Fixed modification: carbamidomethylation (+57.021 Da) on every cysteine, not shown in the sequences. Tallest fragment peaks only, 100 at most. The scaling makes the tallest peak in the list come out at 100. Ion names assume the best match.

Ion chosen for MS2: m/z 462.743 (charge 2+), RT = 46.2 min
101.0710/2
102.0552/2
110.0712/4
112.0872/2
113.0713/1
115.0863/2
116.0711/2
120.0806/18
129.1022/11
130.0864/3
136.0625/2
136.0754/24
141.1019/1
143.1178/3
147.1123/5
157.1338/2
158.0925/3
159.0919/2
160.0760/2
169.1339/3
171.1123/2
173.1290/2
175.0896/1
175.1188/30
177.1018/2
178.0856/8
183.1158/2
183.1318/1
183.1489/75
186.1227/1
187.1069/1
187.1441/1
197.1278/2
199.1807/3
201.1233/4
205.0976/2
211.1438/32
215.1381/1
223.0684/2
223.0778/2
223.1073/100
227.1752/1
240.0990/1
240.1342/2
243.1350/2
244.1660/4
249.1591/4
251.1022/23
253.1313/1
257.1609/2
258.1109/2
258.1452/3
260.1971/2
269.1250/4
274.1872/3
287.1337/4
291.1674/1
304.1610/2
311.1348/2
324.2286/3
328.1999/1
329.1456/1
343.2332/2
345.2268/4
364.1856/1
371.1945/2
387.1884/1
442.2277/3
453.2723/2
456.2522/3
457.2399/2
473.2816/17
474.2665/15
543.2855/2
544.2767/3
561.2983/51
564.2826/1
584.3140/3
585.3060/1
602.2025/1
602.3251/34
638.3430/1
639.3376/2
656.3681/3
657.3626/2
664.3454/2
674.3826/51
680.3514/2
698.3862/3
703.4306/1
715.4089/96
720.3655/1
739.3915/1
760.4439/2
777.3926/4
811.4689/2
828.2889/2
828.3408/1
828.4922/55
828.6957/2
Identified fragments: 175.1188 y1+ +R | 304.1610 y2+ +E | 474.2665 y4+ +GI | 561.2983 y5+ +S | 674.3826 y6+ +L | 251.1022 b2+ +SY | 364.1856 b3+ +L | 158.0925 y1-NH3+ | 287.1337 y2-NH3+ | 456.2522 y4-H2O+ | 457.2399 y4-NH3+ | 543.2855 y5-H2O+ | 544.2767 y5-NH3+ | 656.3681 y6-H2O+ | 223.1073 a2+ | 240.1342 LSG-H2O internal | 258.1452 LSG internal | 387.1884 SGIE internal | 102.0552 immonium E | 112.0872 immonium R-NH3 | 136.0754 immonium Y
Top hit: SYLSGIER (prob. 99%)
Formula: C40H65N11O14; Calculated monoisotopic mass: 923.4712 Da; Matched intensity: 40%; Cleavages seen: 5 of 7; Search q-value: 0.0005; Protein: HTH cro/C1-type domain-containing protein (Rmet_0965, Q1LPS5); Protein's organism: Cupriavidus metallidurans; Order not shown by the fragments: S1-Y2, G5-I6

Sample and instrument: Sample: Cupriavidus metallidurans CH34. The sample: medium: Tris-buffered mineral salt medium with sodium gluconate. Digestion protease: trypsin. Setup: Orbitrap Exploris 480, HCD.